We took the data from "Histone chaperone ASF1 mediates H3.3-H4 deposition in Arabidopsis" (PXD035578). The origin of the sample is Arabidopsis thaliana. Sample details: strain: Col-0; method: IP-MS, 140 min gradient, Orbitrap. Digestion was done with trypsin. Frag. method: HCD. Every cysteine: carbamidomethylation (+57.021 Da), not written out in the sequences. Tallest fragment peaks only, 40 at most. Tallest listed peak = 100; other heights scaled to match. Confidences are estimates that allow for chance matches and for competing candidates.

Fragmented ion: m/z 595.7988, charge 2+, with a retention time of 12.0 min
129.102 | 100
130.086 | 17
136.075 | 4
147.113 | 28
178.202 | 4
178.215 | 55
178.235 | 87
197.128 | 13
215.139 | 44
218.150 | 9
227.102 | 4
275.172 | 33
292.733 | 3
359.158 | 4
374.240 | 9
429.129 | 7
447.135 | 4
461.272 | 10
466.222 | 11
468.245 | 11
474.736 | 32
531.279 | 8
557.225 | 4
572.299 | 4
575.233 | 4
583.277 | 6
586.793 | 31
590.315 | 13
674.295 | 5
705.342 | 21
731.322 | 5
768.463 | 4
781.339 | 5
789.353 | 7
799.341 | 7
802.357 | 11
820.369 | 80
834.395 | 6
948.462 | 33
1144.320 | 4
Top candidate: ELKDDESVGAK [very high, 99%]
Calculated mass: 1189.5826 Da | Precursor error: +0.3 ppm | Explained intensity: 70% | Measured neutral mass: 1189.583 Da | Residues the ladder does not order: none
Labelled peaks:
129.102 | 100 y1-H2O
130.086 | 17 y1-NH3
136.075 | 4 ?
147.113 | 28 y1
178.202 | 4 ?
178.215 | 55 ?
178.235 | 87 ?
197.128 | 13 ?
215.139 | 44 a2
218.150 | 9 y2
227.102 | 4 ?
275.172 | 33 y3
292.733 | 3 ?
359.158 | 4 int. KDD
374.240 | 9 y4
429.129 | 7 ?
447.135 | 4 int. DDES
461.272 | 10 y5
466.222 | 11 y9-NH3++
468.245 | 11 b4-H2O
474.736 | 32 y9++
531.279 | 8 y10++
557.225 | 4 ?
572.299 | 4 y6-H2O
575.233 | 4 ?
583.277 | 6 b5-H2O
586.793 | 31 p-H2O++
590.315 | 13 y6
674.295 | 5 ?
705.342 | 21 y7
731.322 | 5 ?
768.463 | 4 ?
781.339 | 5 ?
789.353 | 7 ?
799.341 | 7 b7-H2O
802.357 | 11 y8-H2O
820.369 | 80 y8
834.395 | 6 ?
948.462 | 33 y9
1144.320 | 4 ?